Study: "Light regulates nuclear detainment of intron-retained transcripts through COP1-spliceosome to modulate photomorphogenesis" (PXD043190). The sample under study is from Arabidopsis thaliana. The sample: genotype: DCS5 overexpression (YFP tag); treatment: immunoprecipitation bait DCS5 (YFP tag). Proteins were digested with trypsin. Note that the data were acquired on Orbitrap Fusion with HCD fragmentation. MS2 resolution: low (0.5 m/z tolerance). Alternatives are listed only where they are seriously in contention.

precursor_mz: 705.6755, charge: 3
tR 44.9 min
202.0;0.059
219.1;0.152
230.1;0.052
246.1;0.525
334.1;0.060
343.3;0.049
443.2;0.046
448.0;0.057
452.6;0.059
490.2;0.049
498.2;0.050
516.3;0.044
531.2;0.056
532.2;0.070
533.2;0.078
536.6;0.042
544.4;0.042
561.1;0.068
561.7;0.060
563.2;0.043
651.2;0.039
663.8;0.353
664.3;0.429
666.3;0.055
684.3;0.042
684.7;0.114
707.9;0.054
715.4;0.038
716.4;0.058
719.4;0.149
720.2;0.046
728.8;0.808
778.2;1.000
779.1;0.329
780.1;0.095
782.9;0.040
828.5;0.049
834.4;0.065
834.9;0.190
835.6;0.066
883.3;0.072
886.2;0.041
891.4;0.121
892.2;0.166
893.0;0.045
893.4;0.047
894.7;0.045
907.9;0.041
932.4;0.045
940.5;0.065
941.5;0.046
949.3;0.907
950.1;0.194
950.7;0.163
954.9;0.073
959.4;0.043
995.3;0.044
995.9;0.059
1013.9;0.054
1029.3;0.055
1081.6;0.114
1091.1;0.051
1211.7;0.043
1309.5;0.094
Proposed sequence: AM[Oxidation]DNLVEPNRDEALAVDAR (99%)
PTMs: oxidation on M2
Monoisotopic mass: 2114.0062 Da
Backbone bonds with an ion: 11 of 18
Peak labels: b2 219.1; y2 246.1; b3 334.1; b4 448.0; y5 531.2; y12^2+ 664.3; y7 715.4; y13-18^2+ 719.4; y13^2+ 728.8; y14^2+ 778.2; b15^2+ 828.5; y15^2+ 834.9; y16^2+ 891.4; y17^2+ 949.3; y9 959.4; y12-17 1309.5